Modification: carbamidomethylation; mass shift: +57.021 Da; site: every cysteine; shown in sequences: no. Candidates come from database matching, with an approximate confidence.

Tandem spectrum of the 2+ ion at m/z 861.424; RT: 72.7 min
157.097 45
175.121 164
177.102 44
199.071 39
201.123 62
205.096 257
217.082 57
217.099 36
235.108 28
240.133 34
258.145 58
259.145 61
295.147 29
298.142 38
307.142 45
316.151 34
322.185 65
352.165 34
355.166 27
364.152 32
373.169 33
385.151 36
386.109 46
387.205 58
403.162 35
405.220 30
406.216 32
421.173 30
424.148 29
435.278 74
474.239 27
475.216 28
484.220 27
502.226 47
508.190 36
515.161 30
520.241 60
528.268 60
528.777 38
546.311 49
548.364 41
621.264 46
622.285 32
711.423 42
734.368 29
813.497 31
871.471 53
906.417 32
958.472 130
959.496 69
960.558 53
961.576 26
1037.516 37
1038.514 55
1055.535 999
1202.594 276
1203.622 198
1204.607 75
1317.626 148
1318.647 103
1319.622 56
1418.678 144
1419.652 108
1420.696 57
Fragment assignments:
- int GV, 157.097
- y1, 175.121
- a2, 177.102
- int TD-H2O, 199.071
- int VT, 201.123
- b2, 205.096
- int TD, 217.082
- int GVT-H2O, 240.133
- int GVT, 258.145
- int VTD-H2O, 298.142
- int VTD, 316.151
- y2, 322.185
- int TDF, 364.152
- int GVTD, 373.169
- b4-H2O, 387.205
- b4, 405.220
- y3, 435.278
- b5-H2O, 502.226
- int PSCY, 508.190
- b5, 520.241
- y8(2+), 528.268
- y4, 548.364
- y5, 711.423
- y7, 958.472
- y8-H2O, 1037.516
- y8-NH3, 1038.514
- y8, 1055.535
- y9, 1202.594
- y10, 1317.626
- y11, 1418.678
Candidate: FGVTDFPSCYLLFR
Probability: 99%
Other candidates: -
Monoisotopic mass: 1720.8283 Da | Source protein: Sulfhydryl oxidase 1 (QSOX1, O00391) | Residues: 229-242 | Neutral mass: 1720.833 Da | Order not fixed by the main ion series: F1-G2, S8-C9

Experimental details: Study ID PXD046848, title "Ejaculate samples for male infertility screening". The biological material was derived from Homo sapiens. Experimental condition: material: seminal plasma; clinical group: healthy normozoospermic fertile. The peptides result from digestion with trypsin. Tandem mass spectra were obtained on Q Exactive HF.